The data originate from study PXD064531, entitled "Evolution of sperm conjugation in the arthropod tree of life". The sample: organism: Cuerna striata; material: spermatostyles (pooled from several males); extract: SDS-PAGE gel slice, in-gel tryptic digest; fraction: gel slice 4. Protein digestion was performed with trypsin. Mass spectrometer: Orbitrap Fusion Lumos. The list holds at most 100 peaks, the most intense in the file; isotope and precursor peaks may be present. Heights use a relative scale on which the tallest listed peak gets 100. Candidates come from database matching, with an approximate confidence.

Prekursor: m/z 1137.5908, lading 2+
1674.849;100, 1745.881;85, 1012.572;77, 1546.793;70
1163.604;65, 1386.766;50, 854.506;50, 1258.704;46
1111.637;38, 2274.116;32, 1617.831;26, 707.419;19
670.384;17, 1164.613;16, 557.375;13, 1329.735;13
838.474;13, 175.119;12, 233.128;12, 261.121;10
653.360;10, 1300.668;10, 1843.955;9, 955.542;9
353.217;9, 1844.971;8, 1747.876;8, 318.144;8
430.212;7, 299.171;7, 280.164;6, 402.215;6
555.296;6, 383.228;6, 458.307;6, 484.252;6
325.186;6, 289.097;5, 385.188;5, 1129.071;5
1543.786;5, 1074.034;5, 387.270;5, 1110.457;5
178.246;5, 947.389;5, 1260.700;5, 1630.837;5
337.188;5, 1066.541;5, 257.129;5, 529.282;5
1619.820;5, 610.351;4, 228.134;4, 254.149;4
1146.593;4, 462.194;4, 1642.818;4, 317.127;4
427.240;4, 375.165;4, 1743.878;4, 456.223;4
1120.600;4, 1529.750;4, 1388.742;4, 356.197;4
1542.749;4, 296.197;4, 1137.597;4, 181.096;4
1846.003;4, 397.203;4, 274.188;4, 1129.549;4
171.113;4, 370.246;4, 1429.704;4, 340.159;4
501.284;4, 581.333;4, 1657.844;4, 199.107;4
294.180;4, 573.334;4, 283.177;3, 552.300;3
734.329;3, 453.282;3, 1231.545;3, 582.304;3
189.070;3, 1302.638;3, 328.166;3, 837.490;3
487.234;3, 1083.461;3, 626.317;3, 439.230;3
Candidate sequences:
1. AGLGMVAGAC[Carbamidomethyl]GAFVGTPAEVALVR - very strong, 99%
Mods: carbamidomethylation on C10
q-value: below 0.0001
Measured neutral mass: 2273.167 Da
Stretches of unproven order: A1-G4, P17-E19
Annotated peaks:
- 175.12: y1
- 274.19: y2
- 387.27: y3
- 458.31: y4
- 557.38: y5
- 854.51: y8
- 955.54: y9
- 1012.57: y10
- 1111.64: y11
- 1258.70: y12
- 1329.74: y13
- 1386.77: y14
- 1546.79: y15
- 1617.83: y16
- 1674.85: y17
- 1745.88: y18
- 299.17: b4
- 430.21: b5
- 529.28: b6
- 370.25: y3-NH3
- 837.49: y8-NH3
- 1529.75: y15-NH3
- 1657.84: y17-NH3
- 582.30: b7-H2O
- 402.22: a5
- 501.28: a6
- 1129.07: precursor-NH3^2+
- 171.11: int GL
- 181.10: int TP-H2O
- 189.07: int GM
- 199.11: int TP
- 228.13: int GLG
- 289.10: int GAC[Carbamidomethyl]
- 397.20: int PAEV